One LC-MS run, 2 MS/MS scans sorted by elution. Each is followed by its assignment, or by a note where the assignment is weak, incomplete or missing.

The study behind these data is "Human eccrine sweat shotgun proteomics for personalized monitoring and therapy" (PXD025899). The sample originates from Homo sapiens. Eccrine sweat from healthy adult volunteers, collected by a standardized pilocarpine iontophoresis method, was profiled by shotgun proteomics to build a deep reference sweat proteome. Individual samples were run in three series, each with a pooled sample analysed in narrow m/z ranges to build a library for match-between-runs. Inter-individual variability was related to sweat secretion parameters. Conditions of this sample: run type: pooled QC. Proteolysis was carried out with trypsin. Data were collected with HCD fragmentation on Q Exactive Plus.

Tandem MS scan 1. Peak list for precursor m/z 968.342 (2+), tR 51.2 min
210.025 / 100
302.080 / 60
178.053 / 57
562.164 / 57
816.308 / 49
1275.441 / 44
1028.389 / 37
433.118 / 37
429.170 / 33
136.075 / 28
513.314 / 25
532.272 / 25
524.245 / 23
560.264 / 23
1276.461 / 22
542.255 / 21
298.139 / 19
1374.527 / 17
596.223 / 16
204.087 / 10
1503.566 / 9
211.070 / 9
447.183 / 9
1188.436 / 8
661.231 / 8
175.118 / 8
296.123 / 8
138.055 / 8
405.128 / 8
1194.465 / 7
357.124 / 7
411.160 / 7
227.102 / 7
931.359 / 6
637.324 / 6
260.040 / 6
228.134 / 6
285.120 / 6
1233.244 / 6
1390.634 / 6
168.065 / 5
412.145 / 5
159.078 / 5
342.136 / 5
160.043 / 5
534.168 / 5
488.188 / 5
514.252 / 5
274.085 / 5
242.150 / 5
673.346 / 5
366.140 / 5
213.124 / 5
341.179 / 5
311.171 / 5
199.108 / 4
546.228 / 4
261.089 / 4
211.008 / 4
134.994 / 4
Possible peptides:
#1 [+26.0157]-C[+57.0215]DMEVSC[+57.0215]PDGYTC[+57.0215]C[+57.0215]R, 90%
Matched intensity: 43%; Source protein: Progranulin (GRN, P28799); Measured neutral mass: 1934.669 Da
Peaks accounted for: y1 = 175.118, y4 = 596.223, y6 = 816.308, y8 = 1028.389, y9 = 1188.436, y10 = 1275.441, y11 = 1374.527, y12 = 1503.566, b2 = 302.080, b3 = 433.118, b4 = 562.164, b5 = 661.231, a2 = 274.085, a3 = 405.128, a4 = 534.168, ME internal = 261.089, imm. Y = 136.075

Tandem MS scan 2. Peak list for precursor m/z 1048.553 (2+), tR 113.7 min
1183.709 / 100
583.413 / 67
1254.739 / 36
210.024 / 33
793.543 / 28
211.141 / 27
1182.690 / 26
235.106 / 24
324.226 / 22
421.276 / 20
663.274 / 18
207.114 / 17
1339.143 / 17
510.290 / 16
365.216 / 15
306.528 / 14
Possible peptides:
#1 YATTADGYAPEYPLPLIIK, 60%
Measured neutral mass: 2095.091 Da
Peaks accounted for: y5 = 583.413, y7 = 793.543, y10 = 1182.690, b2 = 235.106, a2 = 207.114, LPL internal = 324.226